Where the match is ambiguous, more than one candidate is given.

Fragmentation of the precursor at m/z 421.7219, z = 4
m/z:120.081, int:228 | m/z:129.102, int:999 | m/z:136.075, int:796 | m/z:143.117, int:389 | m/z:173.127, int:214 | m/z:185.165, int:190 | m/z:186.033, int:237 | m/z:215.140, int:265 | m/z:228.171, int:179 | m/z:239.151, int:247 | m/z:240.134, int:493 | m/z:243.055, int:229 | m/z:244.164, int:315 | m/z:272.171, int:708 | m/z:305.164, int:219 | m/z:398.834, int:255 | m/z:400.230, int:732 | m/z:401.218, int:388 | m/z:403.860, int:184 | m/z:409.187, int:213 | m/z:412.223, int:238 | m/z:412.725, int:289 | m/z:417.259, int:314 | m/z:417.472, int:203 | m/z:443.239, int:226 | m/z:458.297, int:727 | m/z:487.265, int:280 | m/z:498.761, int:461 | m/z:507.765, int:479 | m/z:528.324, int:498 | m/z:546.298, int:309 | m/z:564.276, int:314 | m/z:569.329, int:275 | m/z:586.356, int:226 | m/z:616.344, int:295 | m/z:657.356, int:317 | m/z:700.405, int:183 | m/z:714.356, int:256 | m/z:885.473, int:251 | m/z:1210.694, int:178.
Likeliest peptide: QKPNTTEEEVKQPR
Confidence in the match: 0.90
Mods: none
Monoisotopic mass: 1682.8588 Da
Error: -0.2 ppm
Matched intensity: 35%
Bond coverage: 6 of 13
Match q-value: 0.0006
Source protein: Expressed protein (At2g15270, Q9SHU9)
Location: 146-159
Organism: Arabidopsis thaliana
Order not fixed by the main ion series: Q1-K2, P3-T6, E8-V10, P13-R14
Marked peaks:
272.171	y(2)
400.230	y(3)
528.324	y(4)
885.473	y(7)
443.239	y(7)^2
507.765	y(8)^2
714.356	y(12)^2
498.761	y(8)-H2O^2
239.151	b(2)-H2O
240.134	b(2)-NH3
120.081	b(2)-H2O^2
417.472	p-NH3^4

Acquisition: The origin of the sample is Arabidopsis thaliana. Sample conditions: material: leaf; extract: anti-GFP immunoprecipitate, on-bead tryptic digest. Protease used: trypsin. Which instrument? LTQ Orbitrap.